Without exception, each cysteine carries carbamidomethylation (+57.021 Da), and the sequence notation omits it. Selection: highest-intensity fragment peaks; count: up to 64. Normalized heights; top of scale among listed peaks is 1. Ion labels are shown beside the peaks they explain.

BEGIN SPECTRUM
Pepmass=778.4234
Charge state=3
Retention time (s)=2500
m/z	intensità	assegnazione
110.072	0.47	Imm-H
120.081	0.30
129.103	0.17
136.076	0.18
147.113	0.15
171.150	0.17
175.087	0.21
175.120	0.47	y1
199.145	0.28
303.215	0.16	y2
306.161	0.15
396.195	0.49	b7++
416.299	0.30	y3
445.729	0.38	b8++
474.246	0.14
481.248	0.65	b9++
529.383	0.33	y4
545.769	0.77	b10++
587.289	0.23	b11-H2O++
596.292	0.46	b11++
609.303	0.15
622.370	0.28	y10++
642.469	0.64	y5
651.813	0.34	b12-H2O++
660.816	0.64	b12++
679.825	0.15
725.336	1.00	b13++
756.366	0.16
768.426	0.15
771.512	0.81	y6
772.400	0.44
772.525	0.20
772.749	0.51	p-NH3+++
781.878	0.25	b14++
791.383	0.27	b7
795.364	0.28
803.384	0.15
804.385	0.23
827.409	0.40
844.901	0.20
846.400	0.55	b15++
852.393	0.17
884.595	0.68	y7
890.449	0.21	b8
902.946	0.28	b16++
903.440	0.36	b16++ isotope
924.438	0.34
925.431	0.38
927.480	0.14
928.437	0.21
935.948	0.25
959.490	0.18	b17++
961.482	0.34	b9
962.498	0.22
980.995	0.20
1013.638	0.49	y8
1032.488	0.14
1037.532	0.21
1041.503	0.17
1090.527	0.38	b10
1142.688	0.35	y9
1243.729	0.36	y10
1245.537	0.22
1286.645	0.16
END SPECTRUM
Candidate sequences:
1. HGERPVDVAETEELELLLKR, very strong
Modified residues: none
Molecular formula: C101H169N29O34
Precursor mass error: +4.2 ppm
Bonds covered: 13 of 19
Protein match: Ankyrin repeat domain-containing protein 12 (ANKRD12, Q6UB98)
Residues: 283-302

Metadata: Origin (species): Homo sapiens. The protease here was trypsin. Fragmentation = HCD.